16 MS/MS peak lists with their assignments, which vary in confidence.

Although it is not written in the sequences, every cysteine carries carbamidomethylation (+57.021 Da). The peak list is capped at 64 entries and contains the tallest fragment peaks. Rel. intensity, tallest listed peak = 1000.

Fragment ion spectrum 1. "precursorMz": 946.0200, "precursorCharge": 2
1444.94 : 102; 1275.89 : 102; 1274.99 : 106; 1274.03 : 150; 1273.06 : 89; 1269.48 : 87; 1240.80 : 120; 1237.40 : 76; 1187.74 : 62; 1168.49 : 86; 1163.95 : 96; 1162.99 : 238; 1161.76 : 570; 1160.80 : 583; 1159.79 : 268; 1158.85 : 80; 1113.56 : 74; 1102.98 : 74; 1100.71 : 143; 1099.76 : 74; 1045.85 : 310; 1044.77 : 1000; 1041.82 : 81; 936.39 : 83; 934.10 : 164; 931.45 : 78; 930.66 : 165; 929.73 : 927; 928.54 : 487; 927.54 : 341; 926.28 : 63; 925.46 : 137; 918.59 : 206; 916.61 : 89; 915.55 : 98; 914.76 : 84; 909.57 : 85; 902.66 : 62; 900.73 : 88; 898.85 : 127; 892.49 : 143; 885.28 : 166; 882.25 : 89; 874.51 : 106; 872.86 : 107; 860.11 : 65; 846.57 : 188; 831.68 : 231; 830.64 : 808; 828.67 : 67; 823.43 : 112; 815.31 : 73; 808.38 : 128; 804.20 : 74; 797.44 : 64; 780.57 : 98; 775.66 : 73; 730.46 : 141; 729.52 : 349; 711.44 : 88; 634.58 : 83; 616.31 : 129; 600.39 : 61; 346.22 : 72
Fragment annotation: none
Best candidate: unassigned

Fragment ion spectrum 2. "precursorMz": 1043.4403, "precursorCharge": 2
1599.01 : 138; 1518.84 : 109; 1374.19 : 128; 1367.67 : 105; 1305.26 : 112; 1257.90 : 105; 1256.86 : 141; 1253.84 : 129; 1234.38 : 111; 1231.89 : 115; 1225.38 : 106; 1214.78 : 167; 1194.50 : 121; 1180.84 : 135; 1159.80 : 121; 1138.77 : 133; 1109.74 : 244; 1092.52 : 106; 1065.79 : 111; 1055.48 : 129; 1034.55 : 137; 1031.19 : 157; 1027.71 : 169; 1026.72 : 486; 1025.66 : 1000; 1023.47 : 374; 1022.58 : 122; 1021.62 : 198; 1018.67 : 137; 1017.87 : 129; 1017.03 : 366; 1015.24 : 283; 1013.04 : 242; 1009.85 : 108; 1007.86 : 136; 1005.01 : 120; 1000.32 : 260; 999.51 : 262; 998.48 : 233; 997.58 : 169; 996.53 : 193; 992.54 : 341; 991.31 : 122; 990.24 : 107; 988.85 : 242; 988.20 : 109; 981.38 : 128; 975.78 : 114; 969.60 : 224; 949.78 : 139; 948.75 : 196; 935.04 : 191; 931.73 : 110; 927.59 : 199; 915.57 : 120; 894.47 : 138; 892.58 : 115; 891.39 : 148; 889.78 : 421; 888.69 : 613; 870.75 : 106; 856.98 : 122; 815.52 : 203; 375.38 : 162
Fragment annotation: none
Best candidate: no confident match

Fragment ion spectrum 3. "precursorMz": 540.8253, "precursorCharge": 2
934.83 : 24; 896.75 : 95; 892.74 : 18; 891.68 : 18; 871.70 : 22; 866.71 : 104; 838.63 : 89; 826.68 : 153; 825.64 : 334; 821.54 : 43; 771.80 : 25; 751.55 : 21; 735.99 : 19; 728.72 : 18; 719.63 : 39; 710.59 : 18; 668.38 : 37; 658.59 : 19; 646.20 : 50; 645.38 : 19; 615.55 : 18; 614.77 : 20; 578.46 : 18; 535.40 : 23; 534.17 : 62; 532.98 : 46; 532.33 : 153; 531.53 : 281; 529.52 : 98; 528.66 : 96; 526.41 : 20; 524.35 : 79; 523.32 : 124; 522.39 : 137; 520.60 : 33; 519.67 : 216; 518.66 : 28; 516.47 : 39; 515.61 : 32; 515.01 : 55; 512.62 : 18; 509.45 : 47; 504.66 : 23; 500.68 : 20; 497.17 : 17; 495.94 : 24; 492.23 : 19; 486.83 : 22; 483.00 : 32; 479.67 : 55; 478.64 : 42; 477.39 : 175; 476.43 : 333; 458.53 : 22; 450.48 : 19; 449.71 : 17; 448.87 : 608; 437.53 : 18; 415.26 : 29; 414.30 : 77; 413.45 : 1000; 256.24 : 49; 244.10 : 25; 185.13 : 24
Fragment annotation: 185.13 [b2]; 256.24 [b3]; 413.45 [y9^2]; 448.87 [y10^2]; 825.64 [y9]; 826.68 [y9 13C]; 896.75 [y10]
Best candidate: AIAPGGVTPAVK (prob. 70%)

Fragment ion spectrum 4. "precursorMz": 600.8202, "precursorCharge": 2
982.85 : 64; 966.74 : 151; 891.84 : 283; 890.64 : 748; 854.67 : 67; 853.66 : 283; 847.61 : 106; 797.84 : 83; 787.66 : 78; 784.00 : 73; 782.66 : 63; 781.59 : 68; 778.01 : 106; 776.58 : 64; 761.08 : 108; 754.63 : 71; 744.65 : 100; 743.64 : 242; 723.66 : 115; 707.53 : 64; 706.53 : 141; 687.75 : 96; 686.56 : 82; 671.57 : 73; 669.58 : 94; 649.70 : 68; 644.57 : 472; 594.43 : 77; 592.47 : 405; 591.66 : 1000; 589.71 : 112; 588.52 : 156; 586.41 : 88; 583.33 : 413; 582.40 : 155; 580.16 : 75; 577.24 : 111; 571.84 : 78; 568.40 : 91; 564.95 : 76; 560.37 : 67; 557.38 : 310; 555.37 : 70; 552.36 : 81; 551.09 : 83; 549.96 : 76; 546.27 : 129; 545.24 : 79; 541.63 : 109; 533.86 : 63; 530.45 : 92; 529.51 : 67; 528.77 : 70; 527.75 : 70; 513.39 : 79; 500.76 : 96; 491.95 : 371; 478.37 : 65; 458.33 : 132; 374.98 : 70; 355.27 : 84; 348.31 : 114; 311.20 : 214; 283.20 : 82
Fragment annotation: 283.20 [a2]; 311.20 [b2]; 458.33 [b3]; 529.51 [a4]; 557.38 [y5 or b4]; 591.66 [precursor-H2O^2]; 644.57 [y6]; 743.64 [y7]; 744.65 [y7 13C]; 890.64 [y8]
Best candidate: FYFVSPDVVK (prob. 50%)

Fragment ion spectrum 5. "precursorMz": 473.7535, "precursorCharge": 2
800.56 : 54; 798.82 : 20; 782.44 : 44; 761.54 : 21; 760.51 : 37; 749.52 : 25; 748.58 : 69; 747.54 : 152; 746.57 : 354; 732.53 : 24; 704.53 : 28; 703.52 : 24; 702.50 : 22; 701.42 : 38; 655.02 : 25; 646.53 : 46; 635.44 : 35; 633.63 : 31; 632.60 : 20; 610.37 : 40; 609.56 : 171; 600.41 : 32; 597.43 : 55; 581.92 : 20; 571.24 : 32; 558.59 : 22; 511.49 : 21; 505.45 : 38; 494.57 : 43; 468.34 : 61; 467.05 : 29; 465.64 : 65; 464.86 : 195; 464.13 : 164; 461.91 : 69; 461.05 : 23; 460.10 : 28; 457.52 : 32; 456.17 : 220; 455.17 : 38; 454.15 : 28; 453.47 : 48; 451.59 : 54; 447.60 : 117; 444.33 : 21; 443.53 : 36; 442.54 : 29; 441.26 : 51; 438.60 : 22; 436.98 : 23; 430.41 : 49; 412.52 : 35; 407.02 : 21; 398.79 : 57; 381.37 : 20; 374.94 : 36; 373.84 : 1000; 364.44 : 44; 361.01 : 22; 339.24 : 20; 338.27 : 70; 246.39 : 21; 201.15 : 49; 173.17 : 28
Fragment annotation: 201.15 [b2]; 246.39 [y2]; 338.27 [b3]; 373.84 [y6^2]; 453.47 [b4]; 464.86 [precursor-H2O^2]; 494.57 [y4]; 600.41 [b5]; 609.56 [y5]; 610.37 [y5 13C]; 701.42 [b6]; 702.50 [b6 13C]; 746.57 [y6]; 747.54 [y6 13C]; 800.56 [b7]
Best candidate: SIHDFTVK (prob. 95%)
Explained intensity: 52%

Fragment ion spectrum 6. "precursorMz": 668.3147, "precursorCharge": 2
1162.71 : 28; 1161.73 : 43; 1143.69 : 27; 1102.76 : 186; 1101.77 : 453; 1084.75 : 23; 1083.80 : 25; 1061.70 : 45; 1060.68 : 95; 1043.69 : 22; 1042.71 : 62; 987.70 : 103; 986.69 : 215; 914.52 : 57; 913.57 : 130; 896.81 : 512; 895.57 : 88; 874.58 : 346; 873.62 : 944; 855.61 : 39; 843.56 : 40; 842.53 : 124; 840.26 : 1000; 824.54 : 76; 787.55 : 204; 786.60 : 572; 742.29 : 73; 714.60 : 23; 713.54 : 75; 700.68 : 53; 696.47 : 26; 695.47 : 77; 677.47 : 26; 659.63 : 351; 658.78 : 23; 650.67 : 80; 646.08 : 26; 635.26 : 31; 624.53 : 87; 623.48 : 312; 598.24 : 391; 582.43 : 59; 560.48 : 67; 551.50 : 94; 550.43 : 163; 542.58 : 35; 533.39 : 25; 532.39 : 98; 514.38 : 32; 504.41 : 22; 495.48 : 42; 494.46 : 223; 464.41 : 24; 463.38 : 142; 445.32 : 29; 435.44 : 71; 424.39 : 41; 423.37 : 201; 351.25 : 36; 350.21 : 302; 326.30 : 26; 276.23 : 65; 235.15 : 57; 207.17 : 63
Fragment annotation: none
Best candidate: no reliable match

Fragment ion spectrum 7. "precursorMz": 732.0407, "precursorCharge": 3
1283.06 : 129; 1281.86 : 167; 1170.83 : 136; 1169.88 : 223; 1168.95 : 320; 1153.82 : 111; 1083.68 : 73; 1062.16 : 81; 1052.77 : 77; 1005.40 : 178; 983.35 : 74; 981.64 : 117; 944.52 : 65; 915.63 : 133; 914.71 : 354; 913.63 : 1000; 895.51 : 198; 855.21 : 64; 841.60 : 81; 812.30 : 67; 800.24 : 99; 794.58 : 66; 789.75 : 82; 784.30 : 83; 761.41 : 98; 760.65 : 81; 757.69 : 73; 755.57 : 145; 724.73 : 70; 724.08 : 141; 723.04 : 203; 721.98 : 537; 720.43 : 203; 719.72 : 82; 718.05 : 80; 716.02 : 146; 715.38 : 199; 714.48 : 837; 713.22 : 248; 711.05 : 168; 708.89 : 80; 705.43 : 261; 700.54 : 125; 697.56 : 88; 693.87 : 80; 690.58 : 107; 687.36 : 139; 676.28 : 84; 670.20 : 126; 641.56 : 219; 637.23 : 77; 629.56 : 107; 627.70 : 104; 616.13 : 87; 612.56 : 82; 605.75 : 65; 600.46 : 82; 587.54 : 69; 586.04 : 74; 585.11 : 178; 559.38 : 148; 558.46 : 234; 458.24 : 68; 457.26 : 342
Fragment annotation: 457.26 [b9^2]; 641.56 [y10^2]; 720.43 [y6]; 755.57 [y12^2]; 812.30 [y13^2]; 913.63 [b9]; 914.71 [b9 13C]; 944.52 [b17^2]; 1062.16 [y18^2]; 1281.86 [y10]
Best candidate: AAERGSLEVVEWFVTRGCK (prob. 65%)

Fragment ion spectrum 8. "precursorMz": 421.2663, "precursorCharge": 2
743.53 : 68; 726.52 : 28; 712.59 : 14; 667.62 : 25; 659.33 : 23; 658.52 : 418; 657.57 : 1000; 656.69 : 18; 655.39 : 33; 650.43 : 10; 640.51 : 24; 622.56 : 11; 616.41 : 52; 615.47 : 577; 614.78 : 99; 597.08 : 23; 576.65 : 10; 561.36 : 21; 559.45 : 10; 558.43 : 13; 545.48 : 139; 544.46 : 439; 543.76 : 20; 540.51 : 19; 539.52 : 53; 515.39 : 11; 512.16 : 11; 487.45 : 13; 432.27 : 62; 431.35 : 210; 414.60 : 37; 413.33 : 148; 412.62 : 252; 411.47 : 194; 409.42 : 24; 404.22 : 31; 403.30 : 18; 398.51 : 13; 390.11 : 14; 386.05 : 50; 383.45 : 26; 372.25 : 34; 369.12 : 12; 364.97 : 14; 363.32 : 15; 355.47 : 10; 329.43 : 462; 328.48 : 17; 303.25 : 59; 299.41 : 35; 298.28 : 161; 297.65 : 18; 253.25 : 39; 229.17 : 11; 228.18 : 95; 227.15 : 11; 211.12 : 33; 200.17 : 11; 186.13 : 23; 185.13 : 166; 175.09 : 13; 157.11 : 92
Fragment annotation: 157.11 [a2 or y1-H2O]; 185.13 [b2]; 298.28 [b3]; 303.25 [y2]; 329.43 [y5^2]; 383.45 [a4]; 386.05 [y6^2]; 411.47 [b4]; 412.62 [precursor-H2O^2]; 413.33 [y3-H2O]; 431.35 [y3]; 432.27 [y3 13C]; 539.52 [b5]; 540.51 [b5 13C]; 544.46 [y4]; 545.48 [y4 13C]; 640.51 [y5-NH3]; 657.57 [y5]; 658.52 [y5 13C]; 667.62 [b6]
Best candidate: AIIIQQR (prob. 90%)
Explained intensity: 71%

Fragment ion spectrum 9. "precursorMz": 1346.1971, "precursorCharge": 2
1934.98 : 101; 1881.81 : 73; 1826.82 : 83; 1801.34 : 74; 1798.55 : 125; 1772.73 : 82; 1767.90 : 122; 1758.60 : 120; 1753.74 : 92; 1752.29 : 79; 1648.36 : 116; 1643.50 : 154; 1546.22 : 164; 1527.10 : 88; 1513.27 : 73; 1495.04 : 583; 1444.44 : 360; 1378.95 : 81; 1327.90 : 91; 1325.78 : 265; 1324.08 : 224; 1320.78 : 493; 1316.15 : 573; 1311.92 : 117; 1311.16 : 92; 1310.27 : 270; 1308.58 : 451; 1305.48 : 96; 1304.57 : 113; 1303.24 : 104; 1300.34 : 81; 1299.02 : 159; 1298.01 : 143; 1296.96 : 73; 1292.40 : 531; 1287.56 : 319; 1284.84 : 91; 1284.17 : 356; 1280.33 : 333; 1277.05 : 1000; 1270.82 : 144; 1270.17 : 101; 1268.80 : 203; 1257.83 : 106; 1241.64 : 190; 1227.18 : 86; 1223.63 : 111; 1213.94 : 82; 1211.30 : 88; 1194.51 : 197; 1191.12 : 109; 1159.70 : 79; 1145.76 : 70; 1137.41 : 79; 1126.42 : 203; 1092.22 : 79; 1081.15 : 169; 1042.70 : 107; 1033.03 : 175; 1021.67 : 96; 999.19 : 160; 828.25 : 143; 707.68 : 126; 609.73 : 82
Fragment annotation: none
Best candidate: none found

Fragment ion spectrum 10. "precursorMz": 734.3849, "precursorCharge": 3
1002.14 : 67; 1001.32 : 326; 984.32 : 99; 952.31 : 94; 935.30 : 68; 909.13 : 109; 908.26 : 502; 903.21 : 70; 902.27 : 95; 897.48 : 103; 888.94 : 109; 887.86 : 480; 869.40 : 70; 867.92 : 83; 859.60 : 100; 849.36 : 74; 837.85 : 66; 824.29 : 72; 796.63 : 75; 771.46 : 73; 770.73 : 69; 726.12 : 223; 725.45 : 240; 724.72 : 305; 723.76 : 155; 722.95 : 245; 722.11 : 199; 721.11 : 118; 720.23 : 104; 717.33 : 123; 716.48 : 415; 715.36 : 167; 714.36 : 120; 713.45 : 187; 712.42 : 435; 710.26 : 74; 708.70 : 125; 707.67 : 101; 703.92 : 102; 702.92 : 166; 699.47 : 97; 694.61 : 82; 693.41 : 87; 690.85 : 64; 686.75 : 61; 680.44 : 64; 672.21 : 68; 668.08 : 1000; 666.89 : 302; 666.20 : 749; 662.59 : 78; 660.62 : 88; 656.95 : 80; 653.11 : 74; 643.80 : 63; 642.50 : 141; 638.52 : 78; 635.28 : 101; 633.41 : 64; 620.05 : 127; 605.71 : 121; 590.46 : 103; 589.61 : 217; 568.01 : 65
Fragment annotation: none
Best candidate: not identified

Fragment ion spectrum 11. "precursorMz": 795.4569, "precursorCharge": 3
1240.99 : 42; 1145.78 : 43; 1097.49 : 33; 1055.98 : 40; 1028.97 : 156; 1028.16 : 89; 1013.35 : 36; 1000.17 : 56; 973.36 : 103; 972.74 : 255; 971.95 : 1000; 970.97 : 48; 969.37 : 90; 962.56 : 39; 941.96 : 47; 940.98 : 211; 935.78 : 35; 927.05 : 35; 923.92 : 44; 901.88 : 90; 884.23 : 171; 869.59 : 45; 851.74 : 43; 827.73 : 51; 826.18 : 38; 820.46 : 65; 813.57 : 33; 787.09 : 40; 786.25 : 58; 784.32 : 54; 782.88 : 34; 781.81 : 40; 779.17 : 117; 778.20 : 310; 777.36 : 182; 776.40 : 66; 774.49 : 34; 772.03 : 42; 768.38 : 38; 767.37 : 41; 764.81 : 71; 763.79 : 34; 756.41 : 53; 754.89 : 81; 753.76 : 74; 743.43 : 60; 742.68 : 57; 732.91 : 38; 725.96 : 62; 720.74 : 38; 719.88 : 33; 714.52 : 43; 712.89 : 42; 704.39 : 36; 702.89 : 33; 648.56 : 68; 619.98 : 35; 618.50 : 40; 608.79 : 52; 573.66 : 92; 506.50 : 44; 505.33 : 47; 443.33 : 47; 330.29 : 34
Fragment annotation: 330.29 [b3]; 443.33 [b4]; 505.33 [y4]; 573.66 [y10^2]; 869.59 [b8-H2O]; 884.23 [b17^2]; 940.98 [b18^2]; 969.37 [b19^2]; 971.95 [y18^2]; 1028.16 [y19^2]; 1145.78 [y10]
Best candidate: TDILPPIHPALAPLGFLLGSWR (prob. 90%)
Explained intensity: 36% | From protein: THAP4-like heme-binding domain-containing protein (SELMODRAFT_83678, D8R245) | Location: 6-27

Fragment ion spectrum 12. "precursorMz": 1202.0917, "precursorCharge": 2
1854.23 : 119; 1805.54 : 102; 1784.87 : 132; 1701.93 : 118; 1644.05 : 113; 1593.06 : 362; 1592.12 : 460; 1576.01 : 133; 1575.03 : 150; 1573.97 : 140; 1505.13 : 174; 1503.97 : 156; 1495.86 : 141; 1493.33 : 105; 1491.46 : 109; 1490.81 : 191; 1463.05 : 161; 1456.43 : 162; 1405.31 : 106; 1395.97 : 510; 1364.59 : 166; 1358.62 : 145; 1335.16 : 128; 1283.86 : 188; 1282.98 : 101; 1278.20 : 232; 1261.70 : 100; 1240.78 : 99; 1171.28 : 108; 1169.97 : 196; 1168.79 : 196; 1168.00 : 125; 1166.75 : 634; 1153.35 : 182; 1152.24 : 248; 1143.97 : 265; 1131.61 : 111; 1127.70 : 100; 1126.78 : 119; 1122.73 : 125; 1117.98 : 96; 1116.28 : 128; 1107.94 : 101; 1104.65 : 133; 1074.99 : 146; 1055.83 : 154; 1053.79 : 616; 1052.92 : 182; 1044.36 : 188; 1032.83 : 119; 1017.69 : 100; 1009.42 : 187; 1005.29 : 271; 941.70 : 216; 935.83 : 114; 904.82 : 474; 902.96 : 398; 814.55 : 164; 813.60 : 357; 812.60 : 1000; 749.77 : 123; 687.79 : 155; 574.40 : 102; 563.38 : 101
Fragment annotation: none
Best candidate: unidentified

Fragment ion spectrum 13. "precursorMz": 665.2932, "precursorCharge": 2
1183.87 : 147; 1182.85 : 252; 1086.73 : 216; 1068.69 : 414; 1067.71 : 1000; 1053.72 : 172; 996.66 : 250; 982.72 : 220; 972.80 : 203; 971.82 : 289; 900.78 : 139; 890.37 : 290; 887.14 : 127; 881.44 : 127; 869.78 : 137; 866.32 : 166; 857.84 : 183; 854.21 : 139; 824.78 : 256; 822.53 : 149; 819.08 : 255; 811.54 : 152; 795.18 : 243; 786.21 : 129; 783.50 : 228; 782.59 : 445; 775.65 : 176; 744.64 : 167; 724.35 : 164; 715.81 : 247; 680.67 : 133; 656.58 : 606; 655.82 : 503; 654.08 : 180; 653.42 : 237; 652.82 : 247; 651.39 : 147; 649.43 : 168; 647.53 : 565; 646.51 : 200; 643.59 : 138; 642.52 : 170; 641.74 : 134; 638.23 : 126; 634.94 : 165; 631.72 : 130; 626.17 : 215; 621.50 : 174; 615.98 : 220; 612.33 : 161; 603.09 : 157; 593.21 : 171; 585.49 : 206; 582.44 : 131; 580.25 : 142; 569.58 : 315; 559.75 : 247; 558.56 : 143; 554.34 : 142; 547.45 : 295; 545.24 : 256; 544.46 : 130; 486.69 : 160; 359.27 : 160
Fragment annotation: 615.98 [y9^2]; 656.58 [precursor-H2O^2]; 881.44 [y6]; 1067.71 [y8]; 1068.69 [y8 13C]
Best candidate: VYADDEEWFR (prob. 45%)

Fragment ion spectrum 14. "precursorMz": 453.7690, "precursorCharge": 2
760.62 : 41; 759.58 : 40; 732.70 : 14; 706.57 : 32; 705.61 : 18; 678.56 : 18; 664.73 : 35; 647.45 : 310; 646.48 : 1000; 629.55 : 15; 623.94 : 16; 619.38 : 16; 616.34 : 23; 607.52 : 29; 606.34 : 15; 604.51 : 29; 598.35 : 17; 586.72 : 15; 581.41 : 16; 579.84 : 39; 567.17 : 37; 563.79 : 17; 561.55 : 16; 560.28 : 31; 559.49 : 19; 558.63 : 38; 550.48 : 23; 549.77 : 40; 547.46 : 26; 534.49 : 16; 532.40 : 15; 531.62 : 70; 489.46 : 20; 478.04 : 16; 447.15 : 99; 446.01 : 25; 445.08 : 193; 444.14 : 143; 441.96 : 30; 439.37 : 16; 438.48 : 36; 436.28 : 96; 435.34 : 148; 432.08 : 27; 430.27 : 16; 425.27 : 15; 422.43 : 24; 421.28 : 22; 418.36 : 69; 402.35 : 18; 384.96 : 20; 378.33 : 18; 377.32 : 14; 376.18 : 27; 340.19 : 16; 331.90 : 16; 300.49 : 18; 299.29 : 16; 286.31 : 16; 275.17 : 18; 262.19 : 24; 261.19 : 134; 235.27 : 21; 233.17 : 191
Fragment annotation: 233.17 [a2]; 261.19 [b2]; 376.18 [b3]; 418.36 [y4]; 445.08 [precursor-H2O^2]; 489.46 [b4]; 560.28 [b5]; 646.48 [y6]; 759.58 [y7]; 760.62 [b7]
Best candidate: FIDIASLK (prob. 95%)
Explained intensity: 48%

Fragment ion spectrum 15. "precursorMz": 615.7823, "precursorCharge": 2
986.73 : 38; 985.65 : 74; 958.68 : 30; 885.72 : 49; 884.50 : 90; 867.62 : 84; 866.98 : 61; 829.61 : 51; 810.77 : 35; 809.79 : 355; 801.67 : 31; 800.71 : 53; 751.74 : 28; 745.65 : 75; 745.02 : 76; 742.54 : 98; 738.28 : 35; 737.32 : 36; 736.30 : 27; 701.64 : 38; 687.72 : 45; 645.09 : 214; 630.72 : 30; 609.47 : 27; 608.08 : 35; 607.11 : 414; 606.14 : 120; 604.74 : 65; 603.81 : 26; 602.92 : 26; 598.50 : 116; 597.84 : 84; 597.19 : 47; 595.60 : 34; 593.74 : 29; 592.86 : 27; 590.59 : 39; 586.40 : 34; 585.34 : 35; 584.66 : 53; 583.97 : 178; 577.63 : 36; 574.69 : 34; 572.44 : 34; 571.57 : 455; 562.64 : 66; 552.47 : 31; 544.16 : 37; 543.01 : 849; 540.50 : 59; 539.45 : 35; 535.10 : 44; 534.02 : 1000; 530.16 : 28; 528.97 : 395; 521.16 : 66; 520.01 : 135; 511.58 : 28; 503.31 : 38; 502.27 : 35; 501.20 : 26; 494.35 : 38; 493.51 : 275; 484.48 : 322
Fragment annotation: 493.51 [b8^2]; 503.31 [b4]; 543.01 [b9^2]; 571.57 [b10^2]; 607.11 [precursor-H2O^2]; 737.32 [b6]; 884.50 [b7]
Best candidate: HVHESFM[Oxidation]TVGA (prob. 45%)

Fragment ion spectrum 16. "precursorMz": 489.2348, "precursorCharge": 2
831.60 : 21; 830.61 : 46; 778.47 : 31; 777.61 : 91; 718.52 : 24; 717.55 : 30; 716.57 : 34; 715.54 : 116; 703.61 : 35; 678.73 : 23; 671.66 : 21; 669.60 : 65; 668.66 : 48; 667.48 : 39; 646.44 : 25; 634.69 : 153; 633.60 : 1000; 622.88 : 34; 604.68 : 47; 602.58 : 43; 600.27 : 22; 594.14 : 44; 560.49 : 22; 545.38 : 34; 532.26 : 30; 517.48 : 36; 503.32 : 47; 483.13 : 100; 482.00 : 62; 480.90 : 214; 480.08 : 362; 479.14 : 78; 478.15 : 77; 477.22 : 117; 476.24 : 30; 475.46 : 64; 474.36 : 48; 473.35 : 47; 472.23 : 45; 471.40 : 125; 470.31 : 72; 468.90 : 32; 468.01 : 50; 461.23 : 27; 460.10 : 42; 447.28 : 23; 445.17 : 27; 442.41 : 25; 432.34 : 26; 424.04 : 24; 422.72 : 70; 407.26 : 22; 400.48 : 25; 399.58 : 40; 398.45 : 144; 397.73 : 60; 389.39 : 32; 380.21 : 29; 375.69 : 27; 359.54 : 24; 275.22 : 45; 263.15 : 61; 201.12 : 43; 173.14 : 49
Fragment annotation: 480.08 [precursor-H2O^2]; 503.32 [b4]; 602.58 [b5]; 830.61 [y7-H2O]
Best candidate: EMLEVDNK (prob. 60%)

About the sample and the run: Taxon: Selaginella moellendorffii. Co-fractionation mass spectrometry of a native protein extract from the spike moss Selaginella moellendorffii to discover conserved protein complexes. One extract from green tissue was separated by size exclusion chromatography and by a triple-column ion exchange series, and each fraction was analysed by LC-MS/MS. Digestion: trypsin. Note that the instrument was Orbitrap Fusion Lumos. MS2 resolution: low (0.5 m/z tolerance).